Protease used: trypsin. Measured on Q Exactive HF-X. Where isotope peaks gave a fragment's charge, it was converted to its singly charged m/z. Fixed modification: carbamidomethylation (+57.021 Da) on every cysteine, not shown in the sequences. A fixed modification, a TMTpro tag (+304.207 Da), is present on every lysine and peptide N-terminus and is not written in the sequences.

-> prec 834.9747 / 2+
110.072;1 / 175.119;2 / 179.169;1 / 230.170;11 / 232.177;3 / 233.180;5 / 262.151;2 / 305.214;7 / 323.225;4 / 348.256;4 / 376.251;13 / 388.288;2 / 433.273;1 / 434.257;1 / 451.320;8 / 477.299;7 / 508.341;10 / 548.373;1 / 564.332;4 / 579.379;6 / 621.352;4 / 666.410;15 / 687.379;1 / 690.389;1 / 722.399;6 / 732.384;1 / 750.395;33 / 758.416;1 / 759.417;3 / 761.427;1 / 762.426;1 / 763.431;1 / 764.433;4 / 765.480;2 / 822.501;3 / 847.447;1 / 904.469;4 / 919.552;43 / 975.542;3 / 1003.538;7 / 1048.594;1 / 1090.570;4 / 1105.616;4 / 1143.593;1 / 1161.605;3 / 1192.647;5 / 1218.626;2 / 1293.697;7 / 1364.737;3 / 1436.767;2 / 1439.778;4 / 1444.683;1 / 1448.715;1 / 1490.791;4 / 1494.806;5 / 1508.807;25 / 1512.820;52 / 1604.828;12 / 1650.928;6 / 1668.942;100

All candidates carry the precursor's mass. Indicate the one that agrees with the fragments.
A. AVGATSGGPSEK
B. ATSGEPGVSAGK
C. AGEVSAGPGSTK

Pick B, ATSGEPGVSAGK. Per candidate, the matched b and y ions number 5 for A, 22 for B and 5 for C.

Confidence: 99%
Matched peaks: 1668.94 [prec+] | 919.55 [y(7)+] | 750.40 [b(5)+] | 666.41 [y(4)+] | 376.25 [b(1)+] | 508.34 [y(2)+] | 451.32 [y(1)+] | 305.21 [tag ion] | 1003.54 [b(8)+] | 1293.70 [y(11)+] | 477.30 [b(2)+] | 579.38 [y(3)+] | 722.40 [a(5)+] | 1192.65 [y(10)+] | 564.33 [b(3)+] | 904.47 [b(7)+] | 621.35 [b(4)+] | 1090.57 [b(9)+] | 1105.62 [y(9)+] | 348.26 [a(1)+] | 1161.61 [b(10)+] | 975.54 [a(8)+] | 822.50 [y(6)+] | 1218.63 [b(11)+] | 765.48 [y(5)+] | 1143.59 [b(10)-H2O+] | 1048.59 [y(8)+] | 847.45 [b(6)+] | 732.38 [b(5)-H2O+]